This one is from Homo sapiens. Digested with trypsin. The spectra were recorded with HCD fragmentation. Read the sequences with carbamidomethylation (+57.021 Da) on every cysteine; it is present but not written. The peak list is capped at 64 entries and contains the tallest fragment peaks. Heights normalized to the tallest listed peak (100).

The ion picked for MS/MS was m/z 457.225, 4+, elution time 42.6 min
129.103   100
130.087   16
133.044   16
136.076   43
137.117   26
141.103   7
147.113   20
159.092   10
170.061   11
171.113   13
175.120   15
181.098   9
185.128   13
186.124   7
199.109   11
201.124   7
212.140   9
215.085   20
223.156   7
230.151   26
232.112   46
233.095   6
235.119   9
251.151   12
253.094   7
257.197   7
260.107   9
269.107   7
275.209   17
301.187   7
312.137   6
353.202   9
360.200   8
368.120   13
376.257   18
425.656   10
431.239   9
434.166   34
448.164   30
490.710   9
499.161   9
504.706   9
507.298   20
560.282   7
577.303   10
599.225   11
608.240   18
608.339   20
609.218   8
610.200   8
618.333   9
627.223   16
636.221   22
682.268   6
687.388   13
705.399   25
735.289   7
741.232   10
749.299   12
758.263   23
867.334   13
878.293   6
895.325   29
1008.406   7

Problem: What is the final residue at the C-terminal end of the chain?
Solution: Lysine (K).

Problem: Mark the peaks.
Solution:
- y1, 147.113
- y2, 275.209
- y3, 376.257
- y4, 507.298
- y6, 705.399
- y6^2, 353.202
- b2, 260.107
- b5, 627.223
- b6, 758.263
- b7, 895.325
- b7^2, 448.164
- b8, 1008.406
- b8^2, 504.706
- y1-18, 129.103
- y1-17, 130.087
- y2-18, 257.197
- y6-18, 687.388
- a1, 133.044
- a2, 232.112
- a5, 599.225
- DDH internal, 368.120
- DDHM internal, 499.161

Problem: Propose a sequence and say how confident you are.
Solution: CVDDHMHLIPTMTKK (secure)

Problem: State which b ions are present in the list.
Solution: b2, b5, b6, b7 and b8.